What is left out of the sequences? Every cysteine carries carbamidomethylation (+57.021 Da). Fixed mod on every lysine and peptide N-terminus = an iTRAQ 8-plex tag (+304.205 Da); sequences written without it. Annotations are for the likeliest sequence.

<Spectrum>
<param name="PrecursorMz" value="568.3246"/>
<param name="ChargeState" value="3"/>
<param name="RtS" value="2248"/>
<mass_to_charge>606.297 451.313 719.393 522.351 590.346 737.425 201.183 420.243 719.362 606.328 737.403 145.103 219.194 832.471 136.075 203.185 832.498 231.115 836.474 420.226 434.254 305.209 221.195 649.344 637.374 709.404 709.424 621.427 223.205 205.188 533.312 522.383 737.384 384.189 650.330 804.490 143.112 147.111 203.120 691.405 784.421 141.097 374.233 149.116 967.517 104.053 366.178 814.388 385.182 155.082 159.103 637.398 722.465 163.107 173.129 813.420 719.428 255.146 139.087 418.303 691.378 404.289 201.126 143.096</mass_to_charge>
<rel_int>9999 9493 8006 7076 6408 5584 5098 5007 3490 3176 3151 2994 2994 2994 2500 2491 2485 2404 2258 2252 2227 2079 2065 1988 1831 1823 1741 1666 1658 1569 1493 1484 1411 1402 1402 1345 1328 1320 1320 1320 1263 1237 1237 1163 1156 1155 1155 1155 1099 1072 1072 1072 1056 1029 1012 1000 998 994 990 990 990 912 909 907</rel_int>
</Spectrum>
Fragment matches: [(451.313, "y1 +K"), (522.351, "y2 +A"), (637.374, "y3 +D"), (434.254, "y5²⁺ +MV"), (420.243, "b1 +D"), (533.312, "b2 +I"), (590.346, "b3 +G"), (737.403, "b4 +F"), (836.474, "b5 +V"), (967.517, "b6 +M"), (719.428, "y4-NH3"), (719.393, "b4-H2O"), (104.053, "M immonium"), (305.209, "whole tag")]
Peptide: DIGFVMVDAK
Est. probability: 99%
Mods: only the fixed ones | Molecular formula: C63[13C]14H127N17[15N]2O21S | Monoisotopic mass: 1701.9585 Da | Explained intensity: 35% | Cleavages seen: 9 of 9 | Protein: Calsequestrin (CASQ2, A0ABI7YF94) | Organism: Felis catus

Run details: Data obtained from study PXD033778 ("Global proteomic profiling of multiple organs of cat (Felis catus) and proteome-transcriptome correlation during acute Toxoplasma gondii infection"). Species sampled: Felis catus. The proteins underwent trypsin digestion. MS/MS acquired on TripleTOF 5600.